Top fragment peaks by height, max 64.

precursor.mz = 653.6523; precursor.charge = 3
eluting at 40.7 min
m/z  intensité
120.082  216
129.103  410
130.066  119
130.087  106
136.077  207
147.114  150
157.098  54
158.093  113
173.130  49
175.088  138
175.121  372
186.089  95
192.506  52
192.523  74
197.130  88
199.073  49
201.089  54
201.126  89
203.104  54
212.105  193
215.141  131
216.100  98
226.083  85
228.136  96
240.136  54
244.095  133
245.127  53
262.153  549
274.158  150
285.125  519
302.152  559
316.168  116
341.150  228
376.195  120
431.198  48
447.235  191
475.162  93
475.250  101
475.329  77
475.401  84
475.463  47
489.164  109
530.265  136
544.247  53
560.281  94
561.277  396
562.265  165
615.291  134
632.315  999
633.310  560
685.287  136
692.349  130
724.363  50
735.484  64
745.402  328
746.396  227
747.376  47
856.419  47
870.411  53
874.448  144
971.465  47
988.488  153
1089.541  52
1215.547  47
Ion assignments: 158.093 = y1-NH3, 175.121 = y1, 186.089 = AN internal, 212.105 = PN internal, 216.100 = TN internal, 226.083 = NE-H2O internal, 244.095 = NE internal, 245.127 = y2-NH3, 262.153 = y2, 274.158 = a2, 302.152 = b2, 316.168 = W(ox)L internal, 341.150 = PNE internal, 376.195 = y3, 431.198 = W(ox)LD internal, 447.235 = y4, 530.265 = b4, 544.247 = y5-NH3, 561.277 = y5, 615.291 = y6-NH3, 632.315 = y6, 685.287 = PNETNE internal, 745.402 = y7, 870.411 = b7, 874.448 = y8, 971.465 = b8, 988.488 = y9, 1089.541 = y10
Putative peptide: VW(ox)LDPNETNEIANANSR
Estimated confidence: 0.75
Also possible: other [0.25]
Neutral mass: 1957.935 Da

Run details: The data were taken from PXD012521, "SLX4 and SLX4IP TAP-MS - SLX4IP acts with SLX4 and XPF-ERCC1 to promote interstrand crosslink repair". The sample under study is from Homo sapiens. Recorded for this sample: strain: HEK293T; material: cells; genotype: stable expression of C-terminal SFB-tagged SLX4IP; treatment: untreated; extract: tandem affinity purification (streptavidin and S-protein beads). The digestion used trypsin. Acquisition details: instrument Q Exactive, fragmentation HCD.